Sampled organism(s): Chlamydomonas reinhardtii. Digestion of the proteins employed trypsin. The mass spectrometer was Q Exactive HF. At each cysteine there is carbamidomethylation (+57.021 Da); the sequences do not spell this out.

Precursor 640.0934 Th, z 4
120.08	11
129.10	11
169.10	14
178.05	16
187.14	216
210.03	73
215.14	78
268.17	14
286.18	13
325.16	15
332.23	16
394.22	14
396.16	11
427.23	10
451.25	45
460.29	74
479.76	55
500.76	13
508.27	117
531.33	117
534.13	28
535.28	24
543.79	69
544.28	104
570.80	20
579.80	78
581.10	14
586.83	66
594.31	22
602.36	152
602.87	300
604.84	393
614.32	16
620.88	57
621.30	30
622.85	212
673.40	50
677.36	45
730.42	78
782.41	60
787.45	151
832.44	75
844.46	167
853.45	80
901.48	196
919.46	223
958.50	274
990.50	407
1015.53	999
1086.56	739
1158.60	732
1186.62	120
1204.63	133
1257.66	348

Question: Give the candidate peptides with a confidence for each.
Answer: TLASFASLRADAPAVAGGGGGGAAAGAGKK
How sure: 0.99

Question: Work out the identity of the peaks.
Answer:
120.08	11 immonium F
129.10	11 y1-H2O
169.10	14 internal AP
178.05	16 n/a
187.14	216 a2
210.03	73 n/a
215.14	78 b2
268.17	14 b3-H2O
286.18	13 b3
325.16	15 n/a
332.23	16 y3
394.22	14 y10^2+
396.16	11 n/a
427.23	10 n/a
451.25	45 y12^2+
460.29	74 y5
479.76	55 y13^2+
500.76	13 n/a
508.27	117 y14^2+
531.33	117 y6
534.13	28 n/a
535.28	24 y15-NH3^2+
543.79	69 y15^2+
544.28	104 n/a
570.80	20 n/a
579.80	78 n/a
581.10	14 n/a
586.83	66 n/a
594.31	22 b12-NH3^2+
602.36	152 y7
602.87	300 n/a
604.84	393 n/a
614.32	16 n/a
620.88	57 n/a
621.30	30 n/a
622.85	212 n/a
673.40	50 y8
677.36	45 y18^2+
730.42	78 y9
782.41	60 n/a
787.45	151 y10
832.44	75 n/a
844.46	167 y11
853.45	80 n/a
901.48	196 y12
919.46	223 n/a
958.50	274 y13
990.50	407 n/a
1015.53	999 y14
1086.56	739 y15
1158.60	732 n/a
1186.62	120 b12-H2O
1204.63	133 b12
1257.66	348 n/a

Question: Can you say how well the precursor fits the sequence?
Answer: That is an error of +1.4 ppm, since the calculated m/z is 640.0925.